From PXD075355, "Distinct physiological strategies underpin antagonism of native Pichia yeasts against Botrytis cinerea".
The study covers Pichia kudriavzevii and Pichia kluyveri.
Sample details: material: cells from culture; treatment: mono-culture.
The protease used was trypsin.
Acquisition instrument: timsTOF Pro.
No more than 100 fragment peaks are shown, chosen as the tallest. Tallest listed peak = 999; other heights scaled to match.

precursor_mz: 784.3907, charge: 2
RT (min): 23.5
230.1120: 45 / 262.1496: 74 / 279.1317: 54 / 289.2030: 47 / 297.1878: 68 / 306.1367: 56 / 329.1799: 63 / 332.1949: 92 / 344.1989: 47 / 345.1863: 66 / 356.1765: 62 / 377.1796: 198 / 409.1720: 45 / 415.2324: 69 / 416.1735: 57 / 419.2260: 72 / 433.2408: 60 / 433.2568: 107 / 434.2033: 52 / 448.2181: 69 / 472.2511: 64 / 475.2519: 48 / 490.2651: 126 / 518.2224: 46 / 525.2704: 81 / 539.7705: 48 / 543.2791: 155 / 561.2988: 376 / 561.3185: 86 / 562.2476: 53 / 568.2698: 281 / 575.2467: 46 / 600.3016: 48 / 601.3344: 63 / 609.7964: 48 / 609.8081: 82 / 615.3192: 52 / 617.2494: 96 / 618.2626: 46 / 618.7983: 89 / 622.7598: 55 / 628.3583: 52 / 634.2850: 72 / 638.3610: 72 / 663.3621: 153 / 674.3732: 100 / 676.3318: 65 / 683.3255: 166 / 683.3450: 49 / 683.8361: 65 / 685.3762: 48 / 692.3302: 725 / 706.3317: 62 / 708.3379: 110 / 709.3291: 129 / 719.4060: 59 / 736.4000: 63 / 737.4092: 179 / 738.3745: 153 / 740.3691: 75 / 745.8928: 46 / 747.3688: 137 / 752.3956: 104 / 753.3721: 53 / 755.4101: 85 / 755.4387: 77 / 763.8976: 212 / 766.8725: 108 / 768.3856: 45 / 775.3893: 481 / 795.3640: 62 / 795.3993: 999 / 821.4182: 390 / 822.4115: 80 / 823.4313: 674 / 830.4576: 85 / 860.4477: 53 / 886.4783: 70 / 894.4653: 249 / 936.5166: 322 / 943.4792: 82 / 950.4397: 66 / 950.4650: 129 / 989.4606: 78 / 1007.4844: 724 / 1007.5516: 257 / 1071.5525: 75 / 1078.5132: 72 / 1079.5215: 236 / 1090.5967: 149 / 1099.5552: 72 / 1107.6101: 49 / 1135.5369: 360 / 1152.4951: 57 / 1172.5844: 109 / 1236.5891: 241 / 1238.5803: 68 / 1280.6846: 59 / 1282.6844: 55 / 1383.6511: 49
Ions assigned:
| m/z | ion |
|---|---|
| 262.1496 | y2 +SR |
| 377.1796 | y3 +D |
| 708.3379 | y6 +M(ox)AL |
| 821.4182 | y7 +L |
| 950.4650 | y8 +E |
| 539.7705 | y10++ +AG |
| 1135.5369 | y11 +G |
| 568.2698 | y11++ |
| 1236.5891 | y12 +T |
| 618.7983 | y12++ |
| 1383.6511 | y13 +F |
| 692.3302 | y13++ |
| 332.1949 | b3 +ALF |
| 433.2408 | b4 +T |
| 490.2651 | b5 +G |
| 561.2988 | b6 +A |
| 747.3688 | b8 +GE |
| 860.4477 | b9 +L |
| 1007.4844 | b10 +M(ox) |
| 1078.5132 | b11 +A |
| 543.2791 | y5-H2O |
| 943.4792 | y9-CH4SO |
| 1172.5844 | y12-CH4SO |
| 609.7964 | y12-H2O++ |
| 683.3255 | y13-H2O++ |
| 740.3691 | y14-NH3++ |
| 415.2324 | b4-H2O |
| 472.2511 | b5-H2O |
| 989.4606 | b10-H2O |
| 752.3956 | prec-CH4SO++ |
| 775.3893 | prec-H2O++ |
| 230.1120 | int. TGA |
| 419.2260 | int. LFTG |
Suggested sequence: ALFTGAGELM(ox)ALDSR
Conf.: secure, 99%
PTMs: oxidation on M10 | Elemental formula: C67H110N18O23S | Precursor mass error: -2.8 ppm | Cleavages seen: 12 of 14 | Source protein: Lysophospholipase (DAPK24_053090, A0AAV5RBU4) | Protein positions: 128-142
Likely co-fragmented peptide: SSISSVLVGSEALYR (2+, m/z 784.42): b7 674.3732, y6 738.3745, y7 795.3993, b9 830.4576, y8 894.4653, y9 1007.5516, y12 1280.6846